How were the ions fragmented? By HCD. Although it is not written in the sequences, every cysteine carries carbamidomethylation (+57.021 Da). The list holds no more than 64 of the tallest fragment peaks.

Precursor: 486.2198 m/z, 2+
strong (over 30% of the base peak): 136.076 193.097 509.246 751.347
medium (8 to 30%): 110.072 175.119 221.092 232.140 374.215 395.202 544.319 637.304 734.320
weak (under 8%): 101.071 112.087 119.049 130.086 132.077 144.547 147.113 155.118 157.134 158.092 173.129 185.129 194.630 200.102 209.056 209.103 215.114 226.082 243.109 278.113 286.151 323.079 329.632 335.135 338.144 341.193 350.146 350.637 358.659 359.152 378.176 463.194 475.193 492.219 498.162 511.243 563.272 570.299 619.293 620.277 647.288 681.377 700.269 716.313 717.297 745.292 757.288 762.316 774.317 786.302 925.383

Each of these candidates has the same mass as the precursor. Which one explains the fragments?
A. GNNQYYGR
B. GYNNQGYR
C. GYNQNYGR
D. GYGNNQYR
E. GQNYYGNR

C.

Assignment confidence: very strong
Fragment matches:
m/z 175.119: y1
m/z 232.140: y2
m/z 395.202: y3
m/z 509.246: y4
m/z 637.304: y5
m/z 751.347: y6
m/z 221.092: b2
m/z 335.135: b3
m/z 463.194: b4
m/z 158.092: y1-NH3
m/z 215.114: y2-NH3
m/z 378.176: y3-NH3
m/z 492.219: y4-NH3
m/z 620.277: y5-NH3
m/z 734.320: y6-NH3
m/z 193.097: a2
m/z 243.109: internal-NQ
m/z 278.113: internal-YN
m/z 101.071: imm(Q)
m/z 112.087: imm(R-NH3)
m/z 136.076: imm(Y)